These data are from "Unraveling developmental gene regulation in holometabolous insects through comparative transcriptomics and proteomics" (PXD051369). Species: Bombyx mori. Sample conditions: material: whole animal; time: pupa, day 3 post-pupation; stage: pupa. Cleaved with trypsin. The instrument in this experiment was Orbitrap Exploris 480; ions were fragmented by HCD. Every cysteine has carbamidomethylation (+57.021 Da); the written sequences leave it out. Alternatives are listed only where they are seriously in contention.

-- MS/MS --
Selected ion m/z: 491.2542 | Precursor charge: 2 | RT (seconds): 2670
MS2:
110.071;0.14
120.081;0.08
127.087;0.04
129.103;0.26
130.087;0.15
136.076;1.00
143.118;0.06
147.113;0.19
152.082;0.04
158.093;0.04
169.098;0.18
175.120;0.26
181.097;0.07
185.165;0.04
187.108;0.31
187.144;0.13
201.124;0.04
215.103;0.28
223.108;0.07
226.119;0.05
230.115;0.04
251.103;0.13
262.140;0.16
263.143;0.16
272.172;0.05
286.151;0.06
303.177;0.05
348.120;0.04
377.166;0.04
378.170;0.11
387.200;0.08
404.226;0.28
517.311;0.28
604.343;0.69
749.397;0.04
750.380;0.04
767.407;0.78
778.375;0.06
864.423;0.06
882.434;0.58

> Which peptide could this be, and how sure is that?
VDYSITQR (0.99)

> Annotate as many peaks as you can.
y1+: 175.120
y2+: 303.177
y3+: 404.226
y4+: 517.311
y5+: 604.343
y6+: 767.407
y7+: 882.434
b2+: 215.103
b3+: 378.170
y1-NH3+: 158.093
y2-NH3+: 286.151
y3-NH3+: 387.200
y6-H2O+: 749.397
y6-NH3+: 750.380
y7-H2O+: 864.423
a2+: 187.108
internal SI: 201.124
internal YS-CO: 223.108
internal TQ: 230.115
internal YS: 251.103
imm(Y): 136.076

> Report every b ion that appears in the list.
b2 and b3.

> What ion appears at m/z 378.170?
The annotation at m/z 378.170 is b3+, which stands for the first 3 residues (VDY), charge 1+.

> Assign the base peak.
m/z 136.076 corresponds to imm(Y), i.e. the immonium ion of tyrosine.

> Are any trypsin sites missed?
No site was missed.